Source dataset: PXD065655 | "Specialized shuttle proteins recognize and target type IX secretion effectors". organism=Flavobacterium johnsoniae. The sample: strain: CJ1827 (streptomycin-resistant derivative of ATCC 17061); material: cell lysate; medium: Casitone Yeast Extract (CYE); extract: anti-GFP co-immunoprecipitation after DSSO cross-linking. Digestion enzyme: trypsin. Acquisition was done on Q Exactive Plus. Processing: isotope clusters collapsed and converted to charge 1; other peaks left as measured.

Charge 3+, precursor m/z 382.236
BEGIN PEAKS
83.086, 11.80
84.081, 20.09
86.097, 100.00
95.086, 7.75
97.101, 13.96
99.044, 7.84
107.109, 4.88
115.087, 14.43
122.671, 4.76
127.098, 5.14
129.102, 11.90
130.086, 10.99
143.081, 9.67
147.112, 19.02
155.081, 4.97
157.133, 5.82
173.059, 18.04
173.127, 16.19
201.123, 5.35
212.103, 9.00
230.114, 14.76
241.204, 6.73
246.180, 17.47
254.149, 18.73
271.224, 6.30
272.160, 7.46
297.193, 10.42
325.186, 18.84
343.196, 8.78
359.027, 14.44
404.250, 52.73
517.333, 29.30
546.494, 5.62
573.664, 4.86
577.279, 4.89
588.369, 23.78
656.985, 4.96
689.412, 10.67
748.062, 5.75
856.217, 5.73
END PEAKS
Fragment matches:
y(1) +K: 147.11
y(2) +V: 246.18
y(4) +SA: 404.25
y(5) +I: 517.33
y(6) +A: 588.37
y(7) +T: 689.41
b(2) +AA: 143.08
b(3) +S: 230.11
b(4) +L: 343.20
y(1)-H2O: 129.10
y(1)-NH3: 130.09
b(3)-H2O: 212.10
b(4)-H2O: 325.19
a(2): 115.09
internal-SL-CO: 173.13
internal-SL: 201.12
internal-ASL-H2O: 254.15
internal-ASL: 272.16
imm(K-NH3): 84.08
imm(L/I): 86.10
Matches:
- AASLLTAISAVK (confidence 99%)
Theoretical neutral mass: 1143.6863 Da
Matched intensity: 73%
Source protein: DUF3347 domain-containing protein (SAMN05444388_103170, A0A1M5KQ10)
Taxon: Flavobacterium johnsoniae
Measured neutral mass: 1143.686 Da
Residues the ladder does not order: S9-A10